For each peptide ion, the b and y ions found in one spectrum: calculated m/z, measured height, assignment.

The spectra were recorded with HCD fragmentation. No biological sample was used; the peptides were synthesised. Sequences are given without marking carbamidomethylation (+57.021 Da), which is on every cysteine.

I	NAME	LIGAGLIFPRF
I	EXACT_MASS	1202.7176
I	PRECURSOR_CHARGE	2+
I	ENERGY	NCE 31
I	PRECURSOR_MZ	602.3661
#	m/e	int (%)	annotation
1	227.175	27	b2
2	284.197	23	b3
3	322.187	1	y2
4	355.234	4	b4
5	412.255	14	b5
6	419.240	15	y3
7	525.340	7	b6
8	545.824	2	y10(2+)
9	566.309	29	y4
10	638.424	1	b7
11	679.393	33	y5
12	792.477	8	y6
13	849.498	31	y7
14	920.535	8	y8
15	977.557	100	y9
16	1090.641	4	y10
//

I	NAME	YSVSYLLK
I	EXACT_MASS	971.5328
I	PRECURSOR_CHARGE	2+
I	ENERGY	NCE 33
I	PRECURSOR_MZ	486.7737
#	m/e	int (%)	annotation
1	147.113	33	y1
2	251.103	54	b2
3	260.197	46	y2
4	350.171	18	b3
5	373.281	28	y3
6	437.203	12	b4
7	536.344	18	y4
8	623.376	70	y5
9	722.445	68	y6
10	809.477	100	y7
11	826.435	2	b7
//

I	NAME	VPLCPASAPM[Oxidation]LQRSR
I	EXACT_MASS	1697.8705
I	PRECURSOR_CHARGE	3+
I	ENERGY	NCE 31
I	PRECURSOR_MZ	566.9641
#	m/e	int (%)	annotation
1	175.119	1	y1
2	197.128	13	b2
3	310.213	4	b3
4	452.245	2	y7(2+)
5	470.243	7	b4
6	487.764	2	y8(2+)
7	531.280	4	y9(2+)
8	566.798	9	y10(2+)
9	567.296	21	b5
10	615.325	100	y11(2+)
11	695.340	51	y12(2+)
12	751.882	30	y13(2+)
13	800.408	11	y14(2+)
//

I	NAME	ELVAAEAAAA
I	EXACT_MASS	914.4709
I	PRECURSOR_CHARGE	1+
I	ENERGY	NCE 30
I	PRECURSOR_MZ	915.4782
#	m/e	int (%)	annotation
1	243.134	66	b2
2	342.202	60	b3
3	413.239	63	b4
4	484.277	97	b5
5	613.319	90	b6
6	684.356	100	b7
7	755.393	48	b8
//

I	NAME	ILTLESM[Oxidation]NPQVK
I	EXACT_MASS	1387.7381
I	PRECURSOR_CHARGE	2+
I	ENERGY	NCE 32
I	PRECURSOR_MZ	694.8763
#	m/e	int (%)	annotation
1	147.113	26	y1
2	227.175	100	b2
3	246.181	15	y2
4	328.223	55	b3
5	374.240	4	y3
6	410.205	2	y7(2+)
7	441.307	3	b4
8	471.293	93	y4
9	474.726	3	y8(2+)
10	531.268	7	y9(2+)
11	570.350	3	b5
12	581.792	5	y10(2+)
13	585.336	27	y5
14	638.334	2	y11(2+)
15	732.371	18	y6
16	804.417	1	b7
17	819.403	79	y7
18	918.460	3	b8
19	948.445	90	y8
20	1061.530	36	y9
21	1162.577	68	y10
22	1275.661	6	y11
//

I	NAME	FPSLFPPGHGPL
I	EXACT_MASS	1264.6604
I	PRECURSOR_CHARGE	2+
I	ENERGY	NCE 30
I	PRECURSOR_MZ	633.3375
#	m/e	int (%)	annotation
1	229.155	11	y2
2	245.128	13	b2
3	286.176	6	y3
4	332.160	10	b3
5	337.685	4	y7(2+)
6	411.219	3	y8(2+)
7	423.235	4	y4
8	445.245	21	b4
9	480.257	2	y5
10	490.753	2	b9(2+)
11	519.264	4	b10(2+)
12	559.803	15	y11(2+)
13	577.309	24	y6
14	592.313	11	b5
15	674.362	100	y7
16	689.366	2	b6
17	821.430	25	y8
18	934.515	4	y9
19	980.499	5	b9
20	1021.547	15	y10
21	1037.520	5	b10
//

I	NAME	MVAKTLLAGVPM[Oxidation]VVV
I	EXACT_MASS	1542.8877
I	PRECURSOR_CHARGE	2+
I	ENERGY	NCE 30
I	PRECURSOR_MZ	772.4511
#	m/e	int (%)	annotation
1	217.155	12	y2
2	231.116	6	b2
3	302.153	3	b3
4	316.223	2	y3
5	379.236	3	b7(2+)
6	430.248	3	b4
7	463.258	2	y4
8	492.799	7	b10(2+)
9	531.296	3	b5
10	541.326	6	b11(2+)
11	560.311	73	y5
12	614.843	8	b12(2+)
13	644.380	6	b6
14	659.380	2	y6
15	664.377	3	b13(2+)
16	716.401	2	y7
17	757.464	14	b7
18	787.438	2	y8
19	828.501	15	b8
20	885.523	13	b9
21	984.591	100	b10
22	1228.679	8	b12
23	1327.748	3	b13
//

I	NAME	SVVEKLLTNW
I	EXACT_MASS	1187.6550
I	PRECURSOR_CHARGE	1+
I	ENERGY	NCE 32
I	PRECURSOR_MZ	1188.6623
#	m/e	int (%)	annotation
1	187.108	16	b2
2	286.176	18	b3
3	415.219	34	b4
4	543.314	20	b5
5	656.398	100	b6
6	769.482	36	b7
7	774.451	11	y6
8	870.529	16	b8
//

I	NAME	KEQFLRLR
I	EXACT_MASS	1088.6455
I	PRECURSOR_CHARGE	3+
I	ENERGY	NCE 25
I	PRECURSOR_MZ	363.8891
#	m/e	int (%)	annotation
1	175.119	2	y1
2	352.732	5	y5(2+)
3	416.761	26	y6(2+)
4	481.283	100	y7(2+)
//